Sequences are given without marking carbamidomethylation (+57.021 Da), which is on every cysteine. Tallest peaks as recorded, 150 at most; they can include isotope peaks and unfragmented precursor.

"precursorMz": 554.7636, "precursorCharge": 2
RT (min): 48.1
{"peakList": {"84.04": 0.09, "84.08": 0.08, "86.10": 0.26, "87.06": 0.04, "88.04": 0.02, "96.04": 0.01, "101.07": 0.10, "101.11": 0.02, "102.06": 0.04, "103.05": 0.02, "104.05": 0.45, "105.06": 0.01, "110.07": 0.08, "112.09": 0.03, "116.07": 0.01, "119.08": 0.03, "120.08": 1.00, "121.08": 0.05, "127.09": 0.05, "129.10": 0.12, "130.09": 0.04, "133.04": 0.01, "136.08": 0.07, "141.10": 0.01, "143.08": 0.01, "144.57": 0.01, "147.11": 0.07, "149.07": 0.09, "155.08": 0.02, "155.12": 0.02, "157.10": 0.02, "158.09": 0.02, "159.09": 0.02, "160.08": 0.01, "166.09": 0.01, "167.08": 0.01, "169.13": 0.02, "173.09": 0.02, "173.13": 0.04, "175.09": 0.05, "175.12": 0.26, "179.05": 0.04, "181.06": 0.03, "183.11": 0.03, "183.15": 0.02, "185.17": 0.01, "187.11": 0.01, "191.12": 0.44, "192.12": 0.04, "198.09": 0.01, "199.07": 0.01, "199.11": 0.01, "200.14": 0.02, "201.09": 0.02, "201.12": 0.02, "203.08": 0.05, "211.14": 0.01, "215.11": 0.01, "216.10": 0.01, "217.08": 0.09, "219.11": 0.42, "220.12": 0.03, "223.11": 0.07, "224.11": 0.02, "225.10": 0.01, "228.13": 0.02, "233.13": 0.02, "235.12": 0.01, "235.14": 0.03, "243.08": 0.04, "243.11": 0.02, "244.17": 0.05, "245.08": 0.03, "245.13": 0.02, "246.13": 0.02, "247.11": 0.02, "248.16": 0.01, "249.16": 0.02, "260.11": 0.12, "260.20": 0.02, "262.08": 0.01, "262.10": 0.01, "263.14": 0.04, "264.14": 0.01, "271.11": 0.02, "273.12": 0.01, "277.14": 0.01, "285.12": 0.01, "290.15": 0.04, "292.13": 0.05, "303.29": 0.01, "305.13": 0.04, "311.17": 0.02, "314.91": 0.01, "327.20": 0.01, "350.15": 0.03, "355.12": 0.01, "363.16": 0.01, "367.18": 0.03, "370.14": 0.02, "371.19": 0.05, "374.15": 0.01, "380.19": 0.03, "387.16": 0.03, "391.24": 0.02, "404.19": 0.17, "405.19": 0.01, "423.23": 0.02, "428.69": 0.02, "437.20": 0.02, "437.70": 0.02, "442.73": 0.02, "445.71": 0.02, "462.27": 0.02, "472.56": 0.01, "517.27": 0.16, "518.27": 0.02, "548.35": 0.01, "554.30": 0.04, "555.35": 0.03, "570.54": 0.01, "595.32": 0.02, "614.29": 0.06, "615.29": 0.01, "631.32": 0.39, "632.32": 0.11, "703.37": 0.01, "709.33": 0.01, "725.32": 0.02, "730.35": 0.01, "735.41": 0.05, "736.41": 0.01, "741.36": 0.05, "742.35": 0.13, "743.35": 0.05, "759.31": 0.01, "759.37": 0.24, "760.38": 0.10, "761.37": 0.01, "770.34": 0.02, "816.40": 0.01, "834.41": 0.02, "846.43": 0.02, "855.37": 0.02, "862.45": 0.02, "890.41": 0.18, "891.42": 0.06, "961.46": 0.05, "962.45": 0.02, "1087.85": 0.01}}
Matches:
  FAMQNLNDR: 0.99
Molecular formula: C46H73N15O15S
Mass error: -0.4 ppm
Share of listed intensity explained: 70%
Bond coverage: 8 of 8
Observed mass: 1107.513 Da
Order taken from the database: none
Fragment matches:
- y(1) +R, 175.12
- y(2) +D, 290.15
- y(3) +N, 404.19
- y(4) +L, 517.27
- y(5) +N, 631.32
- y(6) +Q, 759.37
- y(6)^2, 380.19
- y(7) +M, 890.41
- y(7)^2, 445.71
- y(8) +A, 961.46
- b(2) +FA, 219.11
- b(3) +M, 350.15
- y(1)-NH3, 158.09
- y(2)-NH3, 273.12
- y(3)-NH3, 387.16
- y(5)-NH3, 614.29
- y(6)-H2O, 741.36
- y(6)-NH3, 742.35
- y(6)-H2O^2, 371.19
- y(7)-NH3^2, 437.20
- a(2), 191.12
- internal AM-CO, 175.09
- internal NL-CO, 200.14
- internal AM, 203.08
- internal QN-CO, 215.11
- internal NL, 228.13
- internal QN, 243.11
- internal MQ, 260.11
- internal MQN, 374.15
- imm Q-NH3, 84.04
- imm L/I, 86.10
- imm N, 87.06
- imm D, 88.04
- imm Q, 101.07
- imm M, 104.05
- imm R-NH3, 112.09
- imm F, 120.08
- imm M M+1, 105.06
- imm F M+1, 121.08
- a(2) M+1, 192.12
- b(2) M+1, 220.12
- y(3) M+1, 405.19
- y(7)-NH3^2 M+1, 437.70
- y(4) M+1, 518.27
- y(5)-NH3 M+1, 615.29
- y(5) M+1, 632.32
- y(6)-NH3 M+1, 743.35
- y(6) M+1, 760.38
- y(6) M+2, 761.37
- y(7) M+1, 891.42
- y(8) M+1, 962.45

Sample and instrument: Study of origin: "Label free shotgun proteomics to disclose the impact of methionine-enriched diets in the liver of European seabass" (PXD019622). The biological material was derived from Dicentrarchus labrax. Experimental condition: material: liver; time: 85 days of feeding. The peptides come from proteins digested with trypsin. The instrument was Q Exactive.